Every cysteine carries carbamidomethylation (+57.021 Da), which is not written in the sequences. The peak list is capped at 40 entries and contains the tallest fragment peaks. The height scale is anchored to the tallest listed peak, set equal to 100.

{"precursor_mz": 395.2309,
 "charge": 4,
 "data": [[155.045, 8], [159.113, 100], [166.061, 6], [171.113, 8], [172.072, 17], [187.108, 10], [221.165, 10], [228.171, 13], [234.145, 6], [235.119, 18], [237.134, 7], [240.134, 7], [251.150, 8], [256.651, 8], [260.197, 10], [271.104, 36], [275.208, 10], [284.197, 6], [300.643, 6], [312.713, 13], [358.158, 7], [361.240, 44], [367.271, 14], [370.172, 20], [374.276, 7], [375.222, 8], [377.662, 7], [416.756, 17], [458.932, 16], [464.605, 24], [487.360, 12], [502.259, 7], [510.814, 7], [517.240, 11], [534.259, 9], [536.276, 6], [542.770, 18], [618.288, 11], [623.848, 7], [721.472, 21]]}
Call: SVKENGLEPHLVKK
Probability: 99%
Mods: none
Theoretical neutral mass: 1576.8937 Da
Mass error: +0.5 ppm
Explained intensity: 58%
Bonds covered: 7 of 13
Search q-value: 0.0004
Protein: Serine-protein kinase ATM (ATM, Q13315)
Position in protein: 1179-1192
Observed mass: 1576.894 Da
Residues the ladder does not order: S1-V2, K3-N5, G6-E8
Peak annotations:
a2 159.113
internal GL 171.113
internal NG 172.072
b2 187.108
internal VK 228.171
internal PH 235.119
internal HL 251.150
y2 275.208
y5++ 312.713
y6++ 361.240
y3 374.276
y7-H2O++ 416.756
y12+++ 464.605
y4 487.360
y9++ 510.814
y11-NH3++ 623.848
y6 721.472

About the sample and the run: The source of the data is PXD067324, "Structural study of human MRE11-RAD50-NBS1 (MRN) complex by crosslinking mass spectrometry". The sample analysed here came from Homo sapiens. The sample: material: purified recombinant MRN complex with ATM and DNA; strain: Expi293F (expression host); treatment: BS3 crosslinking with 80 bp dsDNA, ATP and ATM; extract: in-gel trypsin digest. Digestion of the proteins employed trypsin. Acquisition was done on Orbitrap Exploris 480. Where isotope peaks gave a fragment's charge, it was converted to its singly charged m/z.